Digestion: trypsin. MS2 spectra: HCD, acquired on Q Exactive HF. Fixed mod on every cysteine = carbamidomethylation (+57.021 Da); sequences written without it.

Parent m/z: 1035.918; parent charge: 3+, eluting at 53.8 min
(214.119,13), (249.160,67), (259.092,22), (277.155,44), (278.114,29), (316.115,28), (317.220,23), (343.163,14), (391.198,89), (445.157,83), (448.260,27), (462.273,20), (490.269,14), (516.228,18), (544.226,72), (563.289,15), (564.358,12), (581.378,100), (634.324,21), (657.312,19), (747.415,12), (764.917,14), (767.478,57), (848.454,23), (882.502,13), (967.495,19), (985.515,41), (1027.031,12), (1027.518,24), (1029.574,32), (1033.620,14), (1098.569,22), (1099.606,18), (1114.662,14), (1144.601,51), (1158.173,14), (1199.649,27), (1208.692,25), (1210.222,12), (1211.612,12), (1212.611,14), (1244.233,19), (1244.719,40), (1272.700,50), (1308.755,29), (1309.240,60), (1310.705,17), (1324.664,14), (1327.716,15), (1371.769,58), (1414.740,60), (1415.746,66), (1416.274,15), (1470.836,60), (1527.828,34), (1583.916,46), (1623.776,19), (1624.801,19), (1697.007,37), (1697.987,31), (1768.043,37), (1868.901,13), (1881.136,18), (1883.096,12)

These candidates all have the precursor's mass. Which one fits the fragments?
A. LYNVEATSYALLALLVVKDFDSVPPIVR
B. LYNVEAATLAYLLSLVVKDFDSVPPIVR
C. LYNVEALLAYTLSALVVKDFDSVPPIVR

Result: A, LYNVEATSYALLALLVVKDFDSVPPIVR. Matched ions (b and y): 20 for A, 15 for B and 15 for C.

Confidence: 99%
Annotated peaks:
- 581.378: y5
- 391.198: b3
- 249.160: a2
- 1470.836: y13
- 1371.769: y12
- 767.478: y7
- 1144.601: y10
- 1272.700: y11
- 1583.916: y14
- 277.155: b2
- 1697.007: y15
- 1768.043: y16
- 1029.574: y9
- 278.114: internal YN
- 1308.755: y24++
- 1208.692: y22++
- 462.273: a4
- 1244.233: y23++
- 1881.136: y17
- 343.163: internal NVE
- 1158.173: y21++
- 490.269: b4
- 1114.662: y20++
- 882.502: y8
- 214.119: internal NV
- 564.358: y5-NH3